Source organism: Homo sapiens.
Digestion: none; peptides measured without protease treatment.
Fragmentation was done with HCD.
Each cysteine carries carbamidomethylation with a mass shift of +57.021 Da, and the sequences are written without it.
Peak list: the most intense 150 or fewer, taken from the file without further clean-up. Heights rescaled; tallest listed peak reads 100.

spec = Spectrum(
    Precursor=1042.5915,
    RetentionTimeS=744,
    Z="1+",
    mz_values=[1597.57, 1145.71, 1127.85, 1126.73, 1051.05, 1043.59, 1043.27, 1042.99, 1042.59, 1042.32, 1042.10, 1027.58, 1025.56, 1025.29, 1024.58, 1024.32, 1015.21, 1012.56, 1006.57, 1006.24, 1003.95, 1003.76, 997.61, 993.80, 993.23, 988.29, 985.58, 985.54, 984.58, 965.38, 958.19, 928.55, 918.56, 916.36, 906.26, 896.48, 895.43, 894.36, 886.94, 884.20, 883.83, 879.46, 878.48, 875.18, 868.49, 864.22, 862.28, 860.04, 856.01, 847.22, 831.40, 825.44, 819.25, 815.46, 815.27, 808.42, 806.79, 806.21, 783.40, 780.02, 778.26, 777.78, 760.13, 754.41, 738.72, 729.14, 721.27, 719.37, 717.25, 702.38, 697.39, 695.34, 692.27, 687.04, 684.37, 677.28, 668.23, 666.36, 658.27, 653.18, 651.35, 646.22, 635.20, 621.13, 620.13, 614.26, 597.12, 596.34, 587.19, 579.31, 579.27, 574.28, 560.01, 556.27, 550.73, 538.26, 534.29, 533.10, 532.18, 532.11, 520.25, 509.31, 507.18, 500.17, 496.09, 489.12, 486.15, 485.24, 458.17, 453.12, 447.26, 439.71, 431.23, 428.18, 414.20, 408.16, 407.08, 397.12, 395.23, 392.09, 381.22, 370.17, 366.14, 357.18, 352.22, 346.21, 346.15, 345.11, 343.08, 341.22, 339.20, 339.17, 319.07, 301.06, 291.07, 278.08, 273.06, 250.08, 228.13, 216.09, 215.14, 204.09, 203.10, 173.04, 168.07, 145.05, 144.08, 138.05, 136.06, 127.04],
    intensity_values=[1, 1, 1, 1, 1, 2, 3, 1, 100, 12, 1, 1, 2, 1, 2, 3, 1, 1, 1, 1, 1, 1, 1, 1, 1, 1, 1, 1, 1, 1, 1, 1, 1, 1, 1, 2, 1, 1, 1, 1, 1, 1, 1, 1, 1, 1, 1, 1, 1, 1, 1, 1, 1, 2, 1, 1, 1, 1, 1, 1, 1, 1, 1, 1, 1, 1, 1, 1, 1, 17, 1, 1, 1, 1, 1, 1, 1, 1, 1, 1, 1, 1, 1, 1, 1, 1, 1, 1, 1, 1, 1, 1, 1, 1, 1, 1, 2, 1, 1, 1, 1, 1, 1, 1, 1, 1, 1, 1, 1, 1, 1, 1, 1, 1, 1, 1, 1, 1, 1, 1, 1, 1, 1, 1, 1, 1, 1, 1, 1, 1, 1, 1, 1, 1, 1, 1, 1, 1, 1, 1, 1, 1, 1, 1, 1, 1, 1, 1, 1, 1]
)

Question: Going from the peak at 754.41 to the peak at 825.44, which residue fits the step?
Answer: It works out to 71.03, which fits alanine (A) (residue mass 71.04).

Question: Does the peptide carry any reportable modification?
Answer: No modification to report.

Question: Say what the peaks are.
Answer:
* 346.21 = y4
* 447.26 = y5
* 534.29 = y6
* 702.38 = y8
* 815.46 = y9
* 928.55 = y10
* 228.13 = b2
* 341.22 = b3
* 509.31 = b5
* 596.34 = b6
* 697.39 = b7
* 754.41 = b8
* 825.44 = b9
* 896.48 = b10
* 684.37 = y8-H2O
* 579.31 = b6-NH3
* 808.42 = b9-NH3
* 878.48 = b10-H2O
* 879.46 = b10-NH3
* 868.49 = a10
* 1024.58 = prec-H2O
* 1025.56 = prec-NH3
* 1042.59 = prec
* 357.18 = internal PAST
* 414.20 = internal PASTG
* 485.24 = internal PASTGA
* 1043.59 = prec isotope

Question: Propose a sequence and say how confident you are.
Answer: NIIPASTGAAK
Probability: 99%
Next best: nothing close

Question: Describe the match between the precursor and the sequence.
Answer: Since the calculated m/z is 1042.5891, the error works out to +2.3 ppm.

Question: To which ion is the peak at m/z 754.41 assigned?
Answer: What appears at m/z 754.41 is b8, namely the first 8 residues (NIIPASTG), charge 1+.

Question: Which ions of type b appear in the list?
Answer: b2, b3, b5, b6, b7, b8, b9 and b10.